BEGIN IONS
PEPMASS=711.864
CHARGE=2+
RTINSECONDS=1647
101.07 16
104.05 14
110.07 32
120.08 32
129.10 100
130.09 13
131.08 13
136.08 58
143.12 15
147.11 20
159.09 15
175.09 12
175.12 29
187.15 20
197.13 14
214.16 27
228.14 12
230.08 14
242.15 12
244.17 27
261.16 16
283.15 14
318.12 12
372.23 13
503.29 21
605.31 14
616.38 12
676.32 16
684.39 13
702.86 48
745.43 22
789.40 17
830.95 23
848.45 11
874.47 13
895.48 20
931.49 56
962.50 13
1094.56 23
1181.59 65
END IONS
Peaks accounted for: {"y1 +R": 175.12, "y5": 503.29, "y6 +I": 616.38, "y7 +E": 745.43, "y8 +E": 874.47, "y9 +G": 931.49, "y10 +Y": 1094.56, "y11 +S": 1181.59, "b2 +QL": 242.15, "a1": 101.07, "a2": 214.16, "parent-H2O++": 702.86, "int. GLG": 228.14, "imm. Y": 136.08}
Best match: QLSYGEEIGLGTR (probable)
Calculated monoisotopic mass: 1421.7151 Da; Cleavages seen: 8 of 12

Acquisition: Organism of origin: Desulfofundulus sp. TPOSR. The sample: strain: TPOSR (DSM 110707); genome: GCF_011393055.1; material: cells; treatment: lactate (20 mM) as electron donor; time: mid-exponential phase. Digestion enzyme: trypsin. Spectra were acquired by HCD fragmentation; the instrument was Orbitrap Exploris 480.